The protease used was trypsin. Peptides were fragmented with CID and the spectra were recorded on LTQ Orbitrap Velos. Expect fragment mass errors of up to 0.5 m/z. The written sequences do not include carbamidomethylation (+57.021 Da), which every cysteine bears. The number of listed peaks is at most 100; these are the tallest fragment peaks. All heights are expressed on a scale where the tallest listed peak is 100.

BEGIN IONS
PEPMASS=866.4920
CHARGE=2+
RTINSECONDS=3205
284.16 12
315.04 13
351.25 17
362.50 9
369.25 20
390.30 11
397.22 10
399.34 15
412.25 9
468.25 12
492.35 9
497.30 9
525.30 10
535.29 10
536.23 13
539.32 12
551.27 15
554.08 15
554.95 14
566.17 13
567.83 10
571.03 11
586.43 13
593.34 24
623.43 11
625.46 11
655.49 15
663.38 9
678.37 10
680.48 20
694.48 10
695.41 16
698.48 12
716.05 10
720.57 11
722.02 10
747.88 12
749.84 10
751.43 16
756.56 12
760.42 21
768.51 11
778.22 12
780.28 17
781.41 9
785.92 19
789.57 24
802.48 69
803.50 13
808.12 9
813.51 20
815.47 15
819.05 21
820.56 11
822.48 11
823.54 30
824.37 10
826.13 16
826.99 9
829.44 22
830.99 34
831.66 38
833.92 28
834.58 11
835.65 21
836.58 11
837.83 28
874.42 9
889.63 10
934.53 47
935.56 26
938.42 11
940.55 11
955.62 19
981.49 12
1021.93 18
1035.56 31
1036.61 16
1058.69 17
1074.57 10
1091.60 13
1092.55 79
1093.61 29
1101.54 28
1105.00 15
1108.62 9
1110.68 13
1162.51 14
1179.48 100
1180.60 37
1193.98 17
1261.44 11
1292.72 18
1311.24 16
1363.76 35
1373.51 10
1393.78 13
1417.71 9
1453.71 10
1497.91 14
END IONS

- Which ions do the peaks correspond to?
  369.25 = y3+, 468.25 = y4+, 695.41 = y7+, 934.53 = y10+, 1035.56 = y11+, 1092.55 = y12+, 1179.48 = y13+, 1292.72 = y14+, 1393.78 = y15+, 747.88 = y16++, 1108.62 = b12+, 1363.76 = b15+, 678.37 = y7-NH3+, 1074.57 = y12-H2O+, 535.29 = b5-H2O+, 536.23 = b5-NH3+, 623.43 = b6-NH3+, 1091.60 = b12-NH3+, 412.25 = a4+, 525.30 = a5+, 935.56 = y10+ iso1, 1036.61 = y11+ iso1, 1093.61 = y12+ iso1, 1180.60 = y13+ iso1

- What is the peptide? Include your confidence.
  1. K[Label:13C(6)15N(2)]TTTLSGTAPAAGVVPSR[Label:13C(6)15N(4)] [0.95]